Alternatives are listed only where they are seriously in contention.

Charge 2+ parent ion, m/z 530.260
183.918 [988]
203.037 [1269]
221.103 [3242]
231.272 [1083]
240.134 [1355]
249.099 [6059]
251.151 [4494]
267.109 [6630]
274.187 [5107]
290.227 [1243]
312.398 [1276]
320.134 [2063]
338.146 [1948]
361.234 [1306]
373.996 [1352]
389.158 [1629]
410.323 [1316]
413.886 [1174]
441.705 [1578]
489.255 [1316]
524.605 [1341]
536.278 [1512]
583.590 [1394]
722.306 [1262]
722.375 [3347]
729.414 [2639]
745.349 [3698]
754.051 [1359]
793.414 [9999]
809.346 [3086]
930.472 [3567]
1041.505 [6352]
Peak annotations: 249.099 b2-H2O+, 267.109 b2+, 320.134 b3-H2O+, 338.146 b3+, 536.278 y4+, 722.375 y6+, 729.414 y7-CH4SO+, 793.414 y7+, 930.472 y8+
Peptide candidates:
1. EHASVIM(ox)EK: almost certain
Calculated mass: 1058.5066 Da | Matched intensity: 44% | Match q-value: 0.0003 | Taxon: Saccharomyces cerevisiae

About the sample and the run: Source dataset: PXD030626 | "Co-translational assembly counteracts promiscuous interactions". In terms of species, the sample is from Saccharomyces cerevisiae. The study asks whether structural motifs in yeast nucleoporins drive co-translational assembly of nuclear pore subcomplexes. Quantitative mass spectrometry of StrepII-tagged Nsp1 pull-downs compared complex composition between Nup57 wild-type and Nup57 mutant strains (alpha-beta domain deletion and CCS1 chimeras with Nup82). Sample details: material: affinity pull-down eluate. Protein digestion was performed with trypsin. Measured on Orbitrap Fusion Lumos. Fragments with a clear isotope pattern were recalculated as singly charged ions.